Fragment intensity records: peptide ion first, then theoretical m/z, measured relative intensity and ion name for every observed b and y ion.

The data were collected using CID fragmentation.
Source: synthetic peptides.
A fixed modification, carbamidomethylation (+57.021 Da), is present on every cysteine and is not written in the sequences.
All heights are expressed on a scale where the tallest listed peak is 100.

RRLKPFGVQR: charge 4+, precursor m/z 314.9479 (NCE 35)
<pre>
157.108 7 = b2++
175.119 9 = y1
201.627 7 = y3++
266.841 9 = b6+++
277.698 11 = b4++
285.849 22 = b7+++
303.178 100 = y2
303.672 28 = y5++
352.198 4 = y6++
367.561 4 = y9+++
399.758 22 = b6++
402.246 13 = y3
428.269 65 = b7++
459.267 26 = y4
477.803 7 = b8++
</pre>

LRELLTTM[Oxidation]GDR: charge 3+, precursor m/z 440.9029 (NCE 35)
<pre>
175.119 12 = y1
247.605 12 = y4++
290.146 4 = y2
298.129 64 = y5++
313.205 24 = b5++
347.167 84 = y3
348.653 72 = y6++
363.729 32 = b6++
399.235 8 = b3
405.195 96 = y7++
414.253 60 = b7++
487.771 36 = b8++
494.203 100 = y4
512.319 24 = b4
573.795 8 = b10++
595.250 48 = y5
625.403 48 = b5
696.298 28 = y6
726.451 28 = b6
827.499 4 = b7
</pre>

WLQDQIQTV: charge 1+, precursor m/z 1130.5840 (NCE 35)
<pre>
428.229 8 = b3
460.277 2 = y4
543.256 23 = b4
588.335 6 = y5
671.315 42 = b5
703.362 4 = y6
784.399 100 = b6
831.421 21 = y7
912.457 71 = b7
944.505 1 = y8
1013.505 69 = b8
</pre>

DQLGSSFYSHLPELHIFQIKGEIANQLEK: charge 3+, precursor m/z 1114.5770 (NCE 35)
<pre>
357.177 1 = b3
389.239 2 = y3
414.198 2 = b4
501.230 2 = b5
517.298 2 = y4
631.341 7 = y5
685.886 2 = y12++
702.378 9 = y6
735.331 6 = b7
759.420 7 = y13++
787.878 2 = b14++
815.462 12 = y7
856.407 19 = b15++
884.491 14 = y15++
898.394 7 = b8
912.949 13 = b16++
941.033 23 = y16++
944.505 6 = y8
985.426 7 = b9
986.484 13 = b17++
1001.526 58 = y9
1005.555 5 = y17++
1050.513 36 = b18++
1054.081 100 = y18++
1122.485 6 = b10
1129.621 27 = y10
1171.102 26 = b20++
1179.152 21 = y20++
1199.613 4 = b21++
1222.668 34 = y21++
1235.569 42 = b11
1242.705 15 = y11
1264.134 15 = b22++
1304.200 33 = y22++
1320.677 15 = b23++
1332.622 2 = b12
1356.195 7 = b24++
1370.764 10 = y12
1377.734 24 = y23++
1413.216 9 = b25++
1421.250 16 = y24++
1461.664 11 = b13
1464.766 9 = y25++
1477.246 10 = b26++
1493.277 35 = y26++
1517.832 21 = y13
1533.788 12 = b27++
1549.819 12 = y27++
1574.749 12 = b14
1598.309 4 = b28++
1630.916 4 = y14
1711.807 5 = b15
1767.975 2 = y15
1824.891 3 = b16
1971.960 1 = b17
</pre>

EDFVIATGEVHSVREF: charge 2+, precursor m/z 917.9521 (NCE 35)
<pre>
295.129 2 = y2
392.145 18 = b3
451.230 32 = y3
491.214 13 = b4
530.265 3 = y9++
550.298 20 = y4
580.788 7 = y10++
599.791 3 = b11++
604.298 13 = b5
616.307 17 = y11++
637.330 67 = y5
672.849 18 = y12++
675.335 13 = b6
722.383 8 = y13++
770.891 23 = b14++
774.389 80 = y6
776.383 18 = b7
795.917 55 = y14++
833.404 12 = b8
835.413 95 = b15++
853.431 27 = y15++
873.458 47 = y7
962.447 10 = b9
1002.500 13 = y8
1059.522 82 = y9
1061.515 15 = b10
1160.569 70 = y10
1198.574 35 = b11
1231.607 100 = y11
1285.606 12 = b12
1344.691 48 = y12
1384.674 13 = b13
1443.759 5 = y13
</pre>

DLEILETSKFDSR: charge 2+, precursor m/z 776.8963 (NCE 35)
<pre>
229.118 6 = b2
262.151 62 = y2
358.161 34 = b3
377.178 5 = y3
420.714 2 = y7++
471.245 21 = b4
485.235 3 = y8++
524.246 17 = y4
541.777 7 = y9++
584.329 8 = b5
598.320 31 = y10++
652.341 15 = y5
662.841 14 = y11++
713.372 10 = b6
719.383 34 = y12++
739.373 33 = y6
814.419 5 = b7
840.421 58 = y7
901.451 3 = b8
969.464 76 = y8
1029.546 2 = b9
1082.548 73 = y9
1176.615 8 = b10
1195.632 14 = y10
1291.642 100 = b11
1324.674 4 = y11
1378.674 1 = b12
</pre>

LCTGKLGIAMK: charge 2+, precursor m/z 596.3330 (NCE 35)
<pre>
260.152 2 = y5++
274.122 16 = b2
278.153 7 = y2
349.190 15 = y3
375.170 4 = b3
380.741 1 = y7++
409.252 2 = y8++
422.241 2 = b8++
432.191 3 = b4
457.760 10 = b9++
459.776 12 = y9++
462.274 5 = y4
519.296 23 = y5
523.280 3 = b10++
539.791 76 = y10++
560.286 8 = b5
632.380 25 = y6
673.370 11 = b6
730.392 9 = b7
760.475 7 = y7
817.496 34 = y8
843.476 16 = b8
914.513 17 = b9
918.544 100 = y9
1045.553 22 = b10
1078.575 2 = y10
</pre>

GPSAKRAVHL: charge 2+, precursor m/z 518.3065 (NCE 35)
<pre>
242.114 2 = b3
269.161 20 = y2
313.151 2 = b4
397.753 7 = y7++
439.266 19 = y4
441.246 20 = b5
452.759 100 = b9++
489.796 1 = y9++
595.367 6 = y5
597.347 1 = b6
668.384 2 = b7
723.462 4 = y6
767.452 29 = b8
794.500 2 = y7
881.532 4 = y8
</pre>

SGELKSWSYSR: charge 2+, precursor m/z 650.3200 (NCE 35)
<pre>
262.151 2 = y2
274.103 18 = b3
387.187 12 = b4
425.214 5 = y3
457.230 8 = y7++
512.246 15 = y4
513.772 30 = y8++
515.282 7 = b5
578.293 4 = y9++
602.314 10 = b6
606.804 6 = y10++
698.326 27 = y5
785.358 100 = y6
788.394 4 = b7
875.426 2 = b8
913.453 34 = y7
1026.537 8 = y8
1038.489 2 = b9
1125.521 1 = b10
</pre>

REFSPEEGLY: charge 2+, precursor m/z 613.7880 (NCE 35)
<pre>
182.081 5 = y1
295.165 3 = y2
352.187 2 = y3
433.219 10 = b3
438.198 2 = b7++
466.709 13 = b8++
481.229 3 = y4
520.251 5 = b4
523.251 100 = b9++
707.325 4 = y6
746.347 3 = b6
794.357 10 = y7
875.389 5 = b7
932.411 16 = b8
1045.495 22 = b9
</pre>